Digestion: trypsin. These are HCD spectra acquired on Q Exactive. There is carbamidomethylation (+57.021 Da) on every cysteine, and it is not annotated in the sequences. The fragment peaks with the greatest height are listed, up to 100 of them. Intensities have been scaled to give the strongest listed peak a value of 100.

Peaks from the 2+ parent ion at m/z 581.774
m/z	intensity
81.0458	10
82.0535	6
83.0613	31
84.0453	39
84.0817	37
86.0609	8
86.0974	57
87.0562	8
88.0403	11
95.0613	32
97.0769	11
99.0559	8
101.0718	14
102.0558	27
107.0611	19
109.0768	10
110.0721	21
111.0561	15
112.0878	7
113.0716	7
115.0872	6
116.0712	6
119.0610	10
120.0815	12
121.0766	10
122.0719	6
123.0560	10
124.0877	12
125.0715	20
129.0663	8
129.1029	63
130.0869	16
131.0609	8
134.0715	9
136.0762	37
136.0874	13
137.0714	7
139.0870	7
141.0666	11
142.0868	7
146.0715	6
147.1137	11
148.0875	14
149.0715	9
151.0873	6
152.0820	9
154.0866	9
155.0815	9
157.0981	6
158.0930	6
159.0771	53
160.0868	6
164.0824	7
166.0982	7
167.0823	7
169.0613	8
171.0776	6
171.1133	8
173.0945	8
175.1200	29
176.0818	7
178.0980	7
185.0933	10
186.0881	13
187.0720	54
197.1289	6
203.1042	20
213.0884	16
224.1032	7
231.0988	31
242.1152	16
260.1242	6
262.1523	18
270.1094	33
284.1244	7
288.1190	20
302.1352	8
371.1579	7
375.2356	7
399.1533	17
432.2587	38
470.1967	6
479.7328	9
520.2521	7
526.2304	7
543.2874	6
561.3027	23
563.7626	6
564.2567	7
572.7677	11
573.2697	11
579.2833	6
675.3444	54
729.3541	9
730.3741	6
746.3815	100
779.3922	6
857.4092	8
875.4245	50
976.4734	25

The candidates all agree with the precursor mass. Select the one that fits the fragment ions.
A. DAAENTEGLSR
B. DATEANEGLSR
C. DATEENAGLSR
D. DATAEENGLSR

B
The counts of b and y ions that match are 7 for A, 11 for B, 9 for C and 9 for D.

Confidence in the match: very strong
What each peak is:
84.0453 → immonium E-H2O
86.0974 → immonium L/I
87.0562 → immonium N
88.0403 → a_1
102.0558 → immonium E
112.0878 → immonium R-NH3
155.0815 → int AT-H2O
158.0930 → y_1-NH3
159.0771 → a_2
169.0613 → b_2-H2O
171.1133 → int GL
173.0945 → int AT
175.1200 → y_1
186.0881 → int AN
187.0720 → b_2
203.1042 → int TE-CO
213.0884 → int TE-H2O
231.0988 → int TE
260.1242 → a_3
262.1523 → y_2
270.1094 → b_3-H2O
284.1244 → int ATE-H2O
288.1190 → b_3
302.1352 → int ATE
375.2356 → y_3
399.1533 → b_4-H2O
432.2587 → y_4
479.7328 → y_9-H2O^2
543.2874 → y_5-H2O
561.3027 → y_5
572.7677 → precursor-H2O^2
573.2697 → precursor-H2O^2 isotope
675.3444 → y_6
729.3541 → y_7-NH3
746.3815 → y_7
857.4092 → y_8-H2O
875.4245 → y_8
976.4734 → y_9